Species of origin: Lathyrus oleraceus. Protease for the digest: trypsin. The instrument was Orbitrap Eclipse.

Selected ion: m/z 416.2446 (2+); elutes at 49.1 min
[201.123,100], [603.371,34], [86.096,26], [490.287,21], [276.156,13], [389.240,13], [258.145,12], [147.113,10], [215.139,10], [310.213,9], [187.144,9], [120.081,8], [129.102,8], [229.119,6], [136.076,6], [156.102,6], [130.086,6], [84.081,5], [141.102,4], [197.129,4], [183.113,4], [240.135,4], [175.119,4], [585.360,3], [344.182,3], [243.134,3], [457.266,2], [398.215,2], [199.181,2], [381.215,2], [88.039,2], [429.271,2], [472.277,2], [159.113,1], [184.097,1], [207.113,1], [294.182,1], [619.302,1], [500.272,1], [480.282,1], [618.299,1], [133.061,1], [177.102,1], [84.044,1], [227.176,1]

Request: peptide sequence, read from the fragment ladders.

The 2+ precursor ion, m/z 416.2446, has neutral mass 830.475 Da.

The y-ion series, read from the C-terminus, with a start of 19.018 (water plus a proton):
y1 147.113: +128.095 = K
y2 276.156: +129.043 = E
y3 389.240: +113.084 = L/I
y4 490.287: +101.047 = T
y5 603.371: +113.084 = L/I
Spacing between the final y ion and MH+: 228.11 = perhaps D + L/I, or E + V, or M + P (order unknown)

From these steps alone: <gap 228.11>LTLEK. Read L as L or I.

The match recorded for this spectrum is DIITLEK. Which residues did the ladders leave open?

228.11 = DI (calculated 228.111)
The peptide's calculated mass is 830.475 Da.

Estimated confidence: high, 99%
Ion assignments: 201.12: a2, 603.37: y5, 86.10: imm. L/I, 490.29: y4, 276.16: y2, 389.24: y3, 258.15: y2-H2O, 147.11: y1, 215.14: IT internal, 187.14: IT-CO internal, 129.10: y1-H2O, 229.12: b2, 130.09: y1-NH3, 84.08: imm. K-NH3, 197.13: IT-H2O internal, 585.36: y5-H2O, 344.18: TLE internal, 243.13: LE internal, 457.27: ITLE internal, 199.18: II-CO internal, 88.04: a1, 472.28: y4-H2O, 84.04: imm. E-H2O, 227.18: II internal
Apparently also in the isolation window: RPSGYGFVSFK [z=3] - 294.18: y2, 381.22: y3, 398.22: b4, 480.28: y4, 618.30: b6